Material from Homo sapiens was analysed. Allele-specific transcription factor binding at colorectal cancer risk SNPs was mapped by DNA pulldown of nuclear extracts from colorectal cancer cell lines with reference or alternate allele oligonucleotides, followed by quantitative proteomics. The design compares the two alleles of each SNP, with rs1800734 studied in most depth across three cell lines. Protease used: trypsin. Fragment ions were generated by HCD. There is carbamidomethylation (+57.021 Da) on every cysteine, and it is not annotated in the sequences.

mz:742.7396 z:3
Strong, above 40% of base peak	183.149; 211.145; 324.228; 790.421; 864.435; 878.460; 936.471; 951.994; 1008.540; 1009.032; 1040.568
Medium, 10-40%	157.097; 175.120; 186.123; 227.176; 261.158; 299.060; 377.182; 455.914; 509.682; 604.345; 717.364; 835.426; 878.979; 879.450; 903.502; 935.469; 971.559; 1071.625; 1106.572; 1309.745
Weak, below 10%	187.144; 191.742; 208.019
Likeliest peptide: PLLFSGSQSGLVHIWSLQTR
Probability: 0.90
Next best: -
PTMs: none; Elemental formula: C102H160N28O28; Theoretical neutral mass: 2225.1957 Da; Mass error: +0.6 ppm; Matched intensity: 61%; Bond coverage: 9 of 19; Observed mass: 2225.197 Da
Identified fragments: 175.120 y1 | 183.149 a2 | 211.145 b2 | 227.176 int LL | 261.158 int LF | 324.228 b3 | 604.345 y5 | 790.421 y6 | 878.460 y16 2+ | 903.502 y7 | 951.994 y17 2+ | 1008.540 y18 2+ | 1040.568 y8 | 1309.745 y11